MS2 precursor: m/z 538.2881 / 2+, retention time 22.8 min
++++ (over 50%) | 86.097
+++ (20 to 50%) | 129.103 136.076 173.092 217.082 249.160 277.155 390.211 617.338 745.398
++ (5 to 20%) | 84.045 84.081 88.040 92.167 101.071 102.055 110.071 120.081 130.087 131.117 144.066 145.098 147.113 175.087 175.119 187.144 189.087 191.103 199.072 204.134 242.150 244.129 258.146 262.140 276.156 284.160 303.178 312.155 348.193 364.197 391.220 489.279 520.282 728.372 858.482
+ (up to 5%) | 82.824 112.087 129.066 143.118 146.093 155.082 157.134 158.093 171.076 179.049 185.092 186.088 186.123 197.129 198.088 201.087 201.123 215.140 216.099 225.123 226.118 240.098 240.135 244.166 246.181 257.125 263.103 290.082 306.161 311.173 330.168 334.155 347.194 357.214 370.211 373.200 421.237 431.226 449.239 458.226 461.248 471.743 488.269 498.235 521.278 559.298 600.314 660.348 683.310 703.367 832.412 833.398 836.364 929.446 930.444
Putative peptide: DTIQQVSQR via the M+1 peak (prob. 0.90)
Modified residues: none
Calculated mass: 1073.5465 Da
Matched intensity: 42%
Observed mass: 1074.562 Da (M+1 peak)
Order not shown by the fragments: D1-T2
Identified fragments: 84.05 (Q-17 immonium), 86.10 (L/I immonium), 88.04 (a1), 101.07 (Q immonium), 112.09 (R-17 immonium), 158.09 (y1-17), 175.12 (y1), 189.09 (a2), 199.07 (b2-18), 217.08 (b2), 303.18 (y2), 312.16 (b3-18), 330.17 (b3), 364.20 (y6-18^2+), 370.21 (internal IQQ), 373.20 (y6^2+), 390.21 (y3), 458.23 (b4), 489.28 (y4), 600.31 (y5-17), 617.34 (y5), 728.37 (y6-17), 745.40 (y6), 858.48 (y7)
Probable second peptide in the scan: SLFTSM[Oxidation]FVK [z=2] - 147.11 (y1), 201.12 (b2), 246.18 (y2), 348.19 (b3), 449.24 (b4), 683.31 (b6), 929.45 (b8)

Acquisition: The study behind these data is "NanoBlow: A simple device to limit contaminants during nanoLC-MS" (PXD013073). The sample was sourced from Mus musculus. The sample: material: brain tryptic digest; dose: 100 ng peptide injected. Protein digestion was performed with trypsin. Fragmentation was carried out by HCD, with Q Exactive as the instrument.